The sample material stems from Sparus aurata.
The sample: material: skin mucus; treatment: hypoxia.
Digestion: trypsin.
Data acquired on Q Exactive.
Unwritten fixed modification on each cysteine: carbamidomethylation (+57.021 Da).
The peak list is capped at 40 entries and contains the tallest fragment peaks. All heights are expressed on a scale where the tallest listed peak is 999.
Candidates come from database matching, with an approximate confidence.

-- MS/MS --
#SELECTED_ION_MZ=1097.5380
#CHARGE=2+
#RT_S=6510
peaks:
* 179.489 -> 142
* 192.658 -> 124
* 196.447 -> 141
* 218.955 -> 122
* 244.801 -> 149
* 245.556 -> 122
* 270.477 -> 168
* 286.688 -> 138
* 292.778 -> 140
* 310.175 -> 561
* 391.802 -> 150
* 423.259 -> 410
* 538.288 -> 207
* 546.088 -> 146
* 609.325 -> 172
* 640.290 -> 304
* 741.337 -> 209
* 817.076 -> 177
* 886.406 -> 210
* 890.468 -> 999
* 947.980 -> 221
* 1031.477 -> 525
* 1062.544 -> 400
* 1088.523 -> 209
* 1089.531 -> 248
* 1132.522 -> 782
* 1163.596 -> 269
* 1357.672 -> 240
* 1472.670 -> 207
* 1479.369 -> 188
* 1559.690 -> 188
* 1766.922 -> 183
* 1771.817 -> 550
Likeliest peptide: SPDDPSRYITPNELADLYK
Estimated probability: 99%
Elemental formula: C97H148N24O34 | Calculated monoisotopic mass: 2193.0590 Da | Mass error: +1.1 ppm | From protein: phosphopyruvate hydratase (eno1b, A0A671XLB5) | Residues: 319-337 | Species: Sparus aurata | Order not shown by the fragments: S1-D3, P5-I9, P11-E13, Y18-K19
Peak annotations: 310.175 is y2, 423.259 is y3, 538.288 is y4, 609.325 is y5, 1062.544 is y9, 1163.596 is y10, 890.468 is y15^2, 947.980 is y16^2, 1031.477 is b9, 1132.522 is b10, 1472.670 is b13, 1771.817 is b16, 886.406 is b16^2, 1088.523 is prec-H2O^2, 640.290 is internal PNELAD